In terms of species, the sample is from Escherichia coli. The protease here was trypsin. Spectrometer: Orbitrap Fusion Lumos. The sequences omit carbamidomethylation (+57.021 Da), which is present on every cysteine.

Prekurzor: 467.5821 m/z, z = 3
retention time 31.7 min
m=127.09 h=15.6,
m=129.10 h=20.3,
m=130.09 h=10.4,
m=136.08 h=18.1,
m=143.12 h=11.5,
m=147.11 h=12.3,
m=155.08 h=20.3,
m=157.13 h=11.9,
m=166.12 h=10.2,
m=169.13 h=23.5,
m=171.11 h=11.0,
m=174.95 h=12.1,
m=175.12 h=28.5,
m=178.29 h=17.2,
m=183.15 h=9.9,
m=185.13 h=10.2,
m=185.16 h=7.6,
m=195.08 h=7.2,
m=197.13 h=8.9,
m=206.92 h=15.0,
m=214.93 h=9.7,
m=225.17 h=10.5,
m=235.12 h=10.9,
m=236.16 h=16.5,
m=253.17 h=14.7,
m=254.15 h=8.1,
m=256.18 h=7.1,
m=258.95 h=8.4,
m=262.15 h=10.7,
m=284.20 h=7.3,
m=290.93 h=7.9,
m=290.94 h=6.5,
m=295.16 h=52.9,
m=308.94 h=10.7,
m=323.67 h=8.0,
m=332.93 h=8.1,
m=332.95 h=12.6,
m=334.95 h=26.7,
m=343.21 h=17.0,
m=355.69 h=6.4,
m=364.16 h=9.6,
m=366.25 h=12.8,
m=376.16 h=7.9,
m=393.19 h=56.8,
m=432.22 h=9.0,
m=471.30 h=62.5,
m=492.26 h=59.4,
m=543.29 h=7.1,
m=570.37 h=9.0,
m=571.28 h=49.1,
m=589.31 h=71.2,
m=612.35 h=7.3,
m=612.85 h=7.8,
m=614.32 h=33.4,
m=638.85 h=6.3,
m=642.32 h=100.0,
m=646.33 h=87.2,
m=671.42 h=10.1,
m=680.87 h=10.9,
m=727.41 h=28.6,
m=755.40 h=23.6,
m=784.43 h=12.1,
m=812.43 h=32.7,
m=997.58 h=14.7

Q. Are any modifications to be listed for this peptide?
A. No, none to report.

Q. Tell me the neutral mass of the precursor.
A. M = (m/z − 1.00728) × 3 = 1399.724 Da.

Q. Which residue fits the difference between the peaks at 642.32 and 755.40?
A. It works out to 113.08, which fits leucine or isoleucine (L/I) (residue mass 113.08).

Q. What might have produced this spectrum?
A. VREGEALGPVMSR
Probability: 0.99

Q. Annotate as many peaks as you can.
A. [(127.09, "internal-GP-CO"), (143.12, "internal-LG-CO"), (155.08, "internal-GP"), (157.13, "internal-AL-CO"), (169.13, "internal-PV-CO"), (171.11, "internal-LG"), (175.12, "y1"), (185.13, "internal-AL"), (197.13, "internal-PV"), (254.15, "internal-GPV"), (256.18, "b2"), (262.15, "y2"), (295.16, "y5++"), (323.67, "y6++"), (376.16, "y3-NH3"), (393.19, "y3"), (492.26, "y4"), (543.29, "a5"), (571.28, "b5"), (589.31, "y5"), (614.32, "a6"), (642.32, "b6"), (646.33, "y6"), (727.41, "a7"), (755.40, "b7"), (784.43, "a8"), (812.43, "b8")]

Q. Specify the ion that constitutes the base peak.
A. What appears at m/z 642.32 is b6, namely the first 6 residues (VREGEA), charge 1+.

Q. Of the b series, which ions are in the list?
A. b2, b5, b6, b7 and b8.

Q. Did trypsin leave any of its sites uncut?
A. Missed cleavages: 1; C-terminal to R2.

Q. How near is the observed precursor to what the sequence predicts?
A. The m/z calculates to 467.5820, so the error is +0.2 ppm.